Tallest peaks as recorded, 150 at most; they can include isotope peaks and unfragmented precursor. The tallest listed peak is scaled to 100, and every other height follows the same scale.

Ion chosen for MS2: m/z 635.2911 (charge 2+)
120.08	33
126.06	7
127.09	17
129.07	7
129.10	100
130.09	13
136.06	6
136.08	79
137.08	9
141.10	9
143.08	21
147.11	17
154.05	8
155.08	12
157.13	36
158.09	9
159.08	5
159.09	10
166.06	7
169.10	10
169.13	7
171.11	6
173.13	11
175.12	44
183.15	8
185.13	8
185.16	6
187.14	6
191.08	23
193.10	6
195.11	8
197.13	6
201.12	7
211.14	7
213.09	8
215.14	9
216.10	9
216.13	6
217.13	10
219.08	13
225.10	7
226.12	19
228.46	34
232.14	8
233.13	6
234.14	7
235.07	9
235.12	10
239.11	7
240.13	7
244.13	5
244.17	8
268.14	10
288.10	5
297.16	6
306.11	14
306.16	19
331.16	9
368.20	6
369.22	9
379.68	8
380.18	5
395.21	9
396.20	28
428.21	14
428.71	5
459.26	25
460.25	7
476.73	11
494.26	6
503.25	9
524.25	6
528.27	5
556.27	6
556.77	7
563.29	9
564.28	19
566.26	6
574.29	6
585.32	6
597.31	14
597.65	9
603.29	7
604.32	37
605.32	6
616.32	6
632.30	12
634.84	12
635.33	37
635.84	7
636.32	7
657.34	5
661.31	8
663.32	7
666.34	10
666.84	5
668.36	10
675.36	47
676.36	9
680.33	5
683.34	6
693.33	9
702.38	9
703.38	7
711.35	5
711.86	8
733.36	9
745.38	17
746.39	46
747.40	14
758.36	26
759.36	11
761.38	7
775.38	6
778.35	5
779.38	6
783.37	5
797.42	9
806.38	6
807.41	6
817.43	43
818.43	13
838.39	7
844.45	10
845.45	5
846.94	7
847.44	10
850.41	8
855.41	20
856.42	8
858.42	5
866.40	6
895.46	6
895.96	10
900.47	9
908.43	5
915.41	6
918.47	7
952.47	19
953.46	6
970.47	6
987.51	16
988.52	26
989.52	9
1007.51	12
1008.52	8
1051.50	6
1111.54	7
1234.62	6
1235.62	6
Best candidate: SMSM(+15.99)AAAGGAFRP (confidence 99%)
Modifications: oxidation on M4
Molecular formula: C52H84N16O17S2
Monoisotopic mass: 1268.5642 Da
Precursor error: +2.7 ppm
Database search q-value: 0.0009
Taxon: Homo sapiens
Precursor neutral mass: 1268.568 Da
Residues whose order the peaks leave open: S1-M2, G8-P13
Labelled peaks: immonium F 120.08 | a2 191.08 | b2 219.08 | b3-H2O 288.10 | b3 306.11 | p-CH4SO++ 603.29 | y6 604.32 | y6 M+1 605.32 | y7 675.36 | y7 M+1 676.36 | y8 746.39 | y9 817.43 | y9 M+1 818.43 | y10-CH4SO 900.47 | y11-CH4SO 987.51 | y11 1051.50

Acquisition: The sample is from Homo sapiens. Experimental condition: strain: HEK-293T; material: nuclear extract; extract: mNeonGreen-Trap immunoprecipitation. The digest was prepared with trypsin. Instrument = Orbitrap Exploris 480; fragmentation = HCD.